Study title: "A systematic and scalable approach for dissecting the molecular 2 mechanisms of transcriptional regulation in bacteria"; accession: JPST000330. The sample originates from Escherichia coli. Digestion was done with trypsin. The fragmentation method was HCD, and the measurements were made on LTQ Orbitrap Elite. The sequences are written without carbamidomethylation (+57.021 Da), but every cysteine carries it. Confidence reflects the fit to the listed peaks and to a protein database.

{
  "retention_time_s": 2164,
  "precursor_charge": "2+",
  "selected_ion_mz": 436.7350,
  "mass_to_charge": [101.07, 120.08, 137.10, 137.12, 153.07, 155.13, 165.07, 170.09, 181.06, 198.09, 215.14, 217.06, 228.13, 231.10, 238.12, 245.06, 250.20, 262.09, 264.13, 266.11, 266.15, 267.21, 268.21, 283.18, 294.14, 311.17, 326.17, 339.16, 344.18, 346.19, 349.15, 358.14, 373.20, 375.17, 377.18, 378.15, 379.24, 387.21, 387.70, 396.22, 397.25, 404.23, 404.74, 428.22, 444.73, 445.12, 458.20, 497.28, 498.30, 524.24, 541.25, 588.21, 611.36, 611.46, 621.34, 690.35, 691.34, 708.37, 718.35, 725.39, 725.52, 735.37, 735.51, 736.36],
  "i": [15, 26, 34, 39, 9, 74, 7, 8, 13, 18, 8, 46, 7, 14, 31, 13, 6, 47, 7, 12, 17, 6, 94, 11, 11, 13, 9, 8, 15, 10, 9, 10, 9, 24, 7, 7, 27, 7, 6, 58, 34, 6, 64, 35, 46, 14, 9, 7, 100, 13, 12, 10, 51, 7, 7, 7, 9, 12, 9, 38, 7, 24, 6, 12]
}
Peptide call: M(ox)NLTELK(+8)
ID confidence: high, 98%
Modifications: oxidation on M1 and a heavy SILAC label on K7 | Error: -1.2 ppm | Bond coverage: 5 of 6 | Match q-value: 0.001 | Observed mass: 871.455 Da | Residues whose order the peaks leave open: M1-N2
Annotated peaks: 498.30 y4+, 268.21 y2+, 155.13 y1+, 404.74 precursor-CH4SO++, 262.09 b2+, 137.12 y1-H2O+, 428.22 precursor-NH3++, 397.25 y3+, 379.24 y3-H2O+, 375.17 b3+, 198.09 b2-CH4SO+, 344.18 internal LTE, 231.10 internal TE, 245.06 b2-NH3+, 311.17 b3-CH4SO+, 358.14 b3-NH3+, 326.17 internal LTE-H2O, 458.20 b4-H2O+, 215.14 internal LT, 228.13 internal NL, 250.20 y2-H2O+